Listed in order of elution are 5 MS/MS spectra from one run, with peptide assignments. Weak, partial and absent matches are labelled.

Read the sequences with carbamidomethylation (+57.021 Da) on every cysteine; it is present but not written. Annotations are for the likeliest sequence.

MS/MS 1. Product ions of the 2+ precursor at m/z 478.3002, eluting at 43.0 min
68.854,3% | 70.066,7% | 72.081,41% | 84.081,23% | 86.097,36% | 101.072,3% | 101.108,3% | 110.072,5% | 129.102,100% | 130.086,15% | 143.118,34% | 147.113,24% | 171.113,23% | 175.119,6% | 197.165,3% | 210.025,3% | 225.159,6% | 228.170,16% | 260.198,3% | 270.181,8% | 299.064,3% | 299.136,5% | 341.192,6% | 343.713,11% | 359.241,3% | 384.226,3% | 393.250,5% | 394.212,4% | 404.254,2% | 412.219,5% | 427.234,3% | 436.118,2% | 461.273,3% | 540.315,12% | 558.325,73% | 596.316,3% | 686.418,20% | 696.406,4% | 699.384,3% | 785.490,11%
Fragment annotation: 147.113 -> y1 | 260.198 -> y2 | 686.418 -> y5 | 343.713 -> y5^2 | 785.490 -> y6 | 393.250 -> y6^2 | 171.113 -> b2 | 270.181 -> b3 | 696.406 -> b6 | 129.102 -> y1-H2O | 130.086 -> y1-NH3 | 143.118 -> a2 | 540.315 -> K[GG]SPI internal | 70.066 -> immonium P | 72.081 -> immonium V | 84.081 -> immonium K-NH3 | 86.097 -> immonium L/I | 101.108 -> immonium K
Shortlist:
1. GLVK[GG]SPIK [45%]

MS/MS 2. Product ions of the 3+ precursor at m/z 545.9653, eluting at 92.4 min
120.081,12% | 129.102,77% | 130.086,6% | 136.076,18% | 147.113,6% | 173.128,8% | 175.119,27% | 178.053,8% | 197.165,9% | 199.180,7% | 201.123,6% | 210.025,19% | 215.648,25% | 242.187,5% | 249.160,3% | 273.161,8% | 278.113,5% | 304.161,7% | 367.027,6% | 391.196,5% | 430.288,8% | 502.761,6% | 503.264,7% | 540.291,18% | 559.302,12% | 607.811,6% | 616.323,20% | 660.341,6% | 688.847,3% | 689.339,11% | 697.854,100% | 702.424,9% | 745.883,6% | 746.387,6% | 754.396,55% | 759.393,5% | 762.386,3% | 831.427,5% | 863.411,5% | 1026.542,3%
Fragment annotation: 175.119 -> y1 | 430.288 -> y3 | 215.648 -> y3^2 | 273.161 -> y4^2 | 660.341 -> y5 | 502.761 -> y8^2 | 559.302 -> y9^2 | 616.323 -> y10^2 | 697.854 -> y11^2 | 754.396 -> y12^2 | 503.264 -> y12^3 | 242.187 -> b2 | 607.811 -> y10-NH3^2 | 688.847 -> y11-H2O^2 | 689.339 -> y11-NH3^2 | 745.883 -> y12-NH3^2 | 540.291 -> prec-NH3^3 | 173.128 -> LS-CO internal | 201.123 -> LS internal | 278.113 -> YN internal | 391.196 -> LYN internal | 136.076 -> immonium Y | 746.387 -> y12-NH3^2 M+1
Shortlist:
1. KLYNLSKEDDVRR [99%]

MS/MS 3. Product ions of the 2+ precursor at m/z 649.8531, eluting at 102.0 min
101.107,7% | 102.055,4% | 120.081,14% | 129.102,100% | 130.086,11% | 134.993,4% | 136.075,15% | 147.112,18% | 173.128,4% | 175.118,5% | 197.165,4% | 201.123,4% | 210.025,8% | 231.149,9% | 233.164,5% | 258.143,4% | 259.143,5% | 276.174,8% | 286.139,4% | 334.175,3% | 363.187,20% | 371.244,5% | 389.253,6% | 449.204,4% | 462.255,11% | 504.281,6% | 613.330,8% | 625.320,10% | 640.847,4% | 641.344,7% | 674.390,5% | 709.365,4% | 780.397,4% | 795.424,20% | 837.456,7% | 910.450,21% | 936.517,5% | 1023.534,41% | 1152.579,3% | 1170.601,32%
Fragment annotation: 147.112 -> y1 | 363.187 -> y3 | 462.255 -> y4 | 625.320 -> y5 | 795.424 -> y7 | 910.450 -> y8 | 1170.601 -> y10 | 276.174 -> b2 | 389.253 -> b3 | 504.281 -> b4 | 674.390 -> b6 | 837.456 -> b7 | 936.517 -> b8 | 1152.579 -> b10 | 129.102 -> y1-H2O | 130.086 -> y1-NH3 | 258.143 -> y2-H2O | 259.143 -> b2-NH3 | 371.244 -> b3-H2O | 101.107 -> a1 | 640.847 -> prec-H2O^2 | 641.344 -> prec-NH3^2 | 286.139 -> LDG internal | 334.175 -> GLY internal | 449.204 -> DGLY internal | 102.055 -> immonium E | 120.081 -> immonium F | 136.075 -> immonium Y
Shortlist:
1. KFLDGLYVSEK [99%]

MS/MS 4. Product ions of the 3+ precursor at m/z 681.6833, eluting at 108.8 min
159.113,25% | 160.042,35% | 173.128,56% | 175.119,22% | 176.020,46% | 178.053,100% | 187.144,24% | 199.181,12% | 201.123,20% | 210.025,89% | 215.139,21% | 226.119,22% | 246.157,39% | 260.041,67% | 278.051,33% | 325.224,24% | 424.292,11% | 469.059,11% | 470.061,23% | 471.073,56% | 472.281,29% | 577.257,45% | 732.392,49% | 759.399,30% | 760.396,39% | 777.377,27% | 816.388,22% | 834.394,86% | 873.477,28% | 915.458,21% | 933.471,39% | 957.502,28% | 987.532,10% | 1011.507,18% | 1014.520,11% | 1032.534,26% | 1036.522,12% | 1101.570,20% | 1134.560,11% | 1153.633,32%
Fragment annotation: 175.119 -> y1 | 246.157 -> y2 | 577.257 -> y5 | 777.377 -> y7 | 834.394 -> y8 | 933.471 -> y9 | 1032.534 -> y10 | 1011.507 -> b10 | 816.388 -> y8-H2O | 915.458 -> y9-H2O | 1014.520 -> y10-H2O
Shortlist:
1. AANQPESTIVVVGTVTDDAR [90%]

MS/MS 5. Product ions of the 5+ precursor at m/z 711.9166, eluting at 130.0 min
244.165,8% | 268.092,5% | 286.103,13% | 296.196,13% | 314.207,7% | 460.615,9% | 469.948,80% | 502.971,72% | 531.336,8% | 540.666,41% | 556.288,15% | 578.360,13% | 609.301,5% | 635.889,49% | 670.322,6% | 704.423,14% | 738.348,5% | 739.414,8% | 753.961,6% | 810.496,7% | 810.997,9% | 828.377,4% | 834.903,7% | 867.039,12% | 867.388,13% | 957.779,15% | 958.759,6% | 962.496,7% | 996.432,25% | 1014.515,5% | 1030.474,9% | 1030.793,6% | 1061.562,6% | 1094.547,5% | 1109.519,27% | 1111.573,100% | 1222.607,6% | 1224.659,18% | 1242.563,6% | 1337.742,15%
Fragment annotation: 828.377 -> y20^3 | 957.779 -> y24^3 | 1030.474 -> y26^3 | 286.103 -> b3-H2O
Shortlist:
1. DSTYSMSSTLTLTKDEYERHNSYTCEATHK [60%]

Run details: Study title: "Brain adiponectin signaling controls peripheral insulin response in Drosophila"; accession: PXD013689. The sample was prepared from Drosophila melanogaster. Sample conditions: material: whole larvae lysate; extract: anti-Myc immunoprecipitation. Proteins were digested with trypsin. Instrument = Q Exactive.